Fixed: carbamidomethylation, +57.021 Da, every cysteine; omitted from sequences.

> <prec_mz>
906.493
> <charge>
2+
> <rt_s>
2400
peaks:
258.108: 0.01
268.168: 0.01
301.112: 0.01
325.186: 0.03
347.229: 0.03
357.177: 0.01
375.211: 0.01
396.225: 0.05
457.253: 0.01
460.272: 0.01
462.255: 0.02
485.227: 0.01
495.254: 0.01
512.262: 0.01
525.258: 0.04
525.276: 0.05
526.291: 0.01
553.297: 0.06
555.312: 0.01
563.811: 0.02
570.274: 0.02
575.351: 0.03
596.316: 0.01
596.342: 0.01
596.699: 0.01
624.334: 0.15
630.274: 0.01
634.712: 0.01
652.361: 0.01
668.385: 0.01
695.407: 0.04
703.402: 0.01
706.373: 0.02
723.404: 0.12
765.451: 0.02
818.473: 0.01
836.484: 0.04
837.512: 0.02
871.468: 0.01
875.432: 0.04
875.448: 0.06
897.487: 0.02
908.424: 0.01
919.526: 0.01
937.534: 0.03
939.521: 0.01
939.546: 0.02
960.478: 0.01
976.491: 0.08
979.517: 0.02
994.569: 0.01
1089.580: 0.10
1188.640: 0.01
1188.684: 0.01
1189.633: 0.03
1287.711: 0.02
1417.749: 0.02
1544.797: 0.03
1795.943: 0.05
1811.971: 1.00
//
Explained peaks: 347.23 [y3], 462.26 [y4], 575.35 [y5], 703.40 [y6], 875.45 [y8], 976.49 [y9], 1089.58 [y10], 1188.64 [y11], 1287.71 [y12], 1544.80 [y14], 268.17 [b3], 396.23 [b4], 525.26 [b5], 624.33 [b6], 723.40 [b7], 836.48 [b8], 937.53 [b9], 994.57 [b10], 706.37 [b7-NH3], 818.47 [b8-H2O], 919.53 [b9-H2O], 596.34 [a6], 695.41 [a7], 897.49 [prec-H2O²⁺], 1811.97 [prec], 301.11 [internal GDQ], 325.19 [internal PVQ], 357.18 [internal VQE], 553.30 [internal PVQEV]
Interpretation: APVQEVVLTGDQIDLSK (almost certain)
Calculated monoisotopic mass: 1810.9676 Da
Share of listed intensity explained: 80%
Backbone bonds with an ion: 12 of 16
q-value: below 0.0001
Measured neutral mass: 1810.971 Da
Order not shown by the fragments: A1-V3, L15-K17

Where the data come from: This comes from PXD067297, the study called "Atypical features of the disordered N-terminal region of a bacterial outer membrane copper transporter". The sample derives from Caulobacter vibrioides NA1000. Sample details: strain: NA1000; medium: PYE. The digesting enzyme was trypsin. For these measurements the instrument was timsTOF Pro.